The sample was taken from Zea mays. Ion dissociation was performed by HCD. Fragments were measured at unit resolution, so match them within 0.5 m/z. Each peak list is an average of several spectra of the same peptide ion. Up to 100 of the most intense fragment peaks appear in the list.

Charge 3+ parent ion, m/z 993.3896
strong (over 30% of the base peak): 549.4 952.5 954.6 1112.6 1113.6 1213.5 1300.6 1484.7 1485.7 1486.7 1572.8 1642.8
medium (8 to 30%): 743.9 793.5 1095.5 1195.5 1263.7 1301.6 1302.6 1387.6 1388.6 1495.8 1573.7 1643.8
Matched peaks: 549.4 [y(5)]; 952.5 [y(9)]; 1112.6 [y(10) +C(cam)]; 1213.5 [y(11) +T]; 1300.6 [y(12) +S]; 1387.6 [y(13) +S]; 1484.7 [y(14) +P]; 1642.8 [y(16) +AS]; 954.6 [y(19)^2 +GHA]; 1095.5 [y(10)-NH3]; 1195.5 [y(11)-H2O]; 1113.6 [y(10) iso1]; 1388.6 [y(13) iso1]; 1485.7 [y(14) iso1]; 1643.8 [y(16) iso1]
Peptide candidates:
1. LTDC(cam)MDYATGHAASPSSTC(cam)C(cam)GDAGDTEK [0.90]
Formula: C116H180N34O50S4
Share of listed intensity explained: 76%